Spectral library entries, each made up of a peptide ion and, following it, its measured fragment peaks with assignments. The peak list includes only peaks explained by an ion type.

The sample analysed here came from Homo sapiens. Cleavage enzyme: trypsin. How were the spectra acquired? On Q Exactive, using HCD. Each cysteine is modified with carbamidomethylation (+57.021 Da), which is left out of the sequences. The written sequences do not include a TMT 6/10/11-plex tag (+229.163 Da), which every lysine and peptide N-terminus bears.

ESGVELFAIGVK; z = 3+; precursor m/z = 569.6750
120.08 / 50.15 <immonium F>
157.13 / 4.95 <internal-AI-CO>
185.13 / 1.85 <internal-AI>
191.12 / 1.64 <internal-FA-CO>
219.11 / 2.27 <internal-FA>
230.17 / 16.56 <tag ion>
233.16 / 1.47 <internal-LF-CO>
242.15 / 1.39 <internal-AIG>
261.16 / 1.54 <internal-LF>
359.21 / 4.80 <b1>
376.28 / 42.97 <y1>
446.24 / 2.67 <b2>
475.34 / 20.79 <y2>
503.27 / 15.44 <b3>
532.37 / 74.61 <y3>
574.34 / 8.22 <a4>
602.33 / 24.02 <b4>
645.45 / 19.45 <y4>
703.38 / 7.28 <a5>
716.49 / 9.03 <y5>
731.38 / 100.00 <b5>
816.47 / 5.85 <a6>
826.45 / 2.33 <b6-H2O>
844.46 / 58.89 <b6>
863.55 / 1.87 <y6>
963.54 / 3.16 <a7>
991.53 / 13.51 <b7>
1062.57 / 9.08 <b8>
ID confidence: confident, 99%

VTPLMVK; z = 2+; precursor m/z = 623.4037
230.17 / 100.00 <tag ion>
301.24 / 27.37 <a1>
329.24 / 35.06 <b1>
376.28 / 60.60 <y1>
430.29 / 23.25 <b2>
475.34 / 30.03 <y2>
606.39 / 14.62 <y3>
640.42 / 8.58 <b4>
771.46 / 13.11 <b5>
816.52 / 32.93 <y5>
870.53 / 6.49 <b6>
917.57 / 11.44 <y6>
ID confidence: confident, 98%

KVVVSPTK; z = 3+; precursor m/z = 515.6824
230.17 / 65.45 <tag ion>
294.22 / 39.92 <b1^2>
343.75 / 67.94 <b2^2>
376.28 / 30.05 <y1>
393.29 / 100.00 <b3^2>
442.82 / 43.93 <b4^2>
477.32 / 23.45 <y2>
486.34 / 21.50 <b5^2>
574.38 / 56.33 <y3>
587.43 / 14.67 <b1>
661.41 / 52.58 <y4>
686.50 / 12.25 <b2>
760.48 / 25.65 <y5>
785.57 / 16.29 <b3>
884.63 / 16.77 <b4>
ID confidence: confident, 99%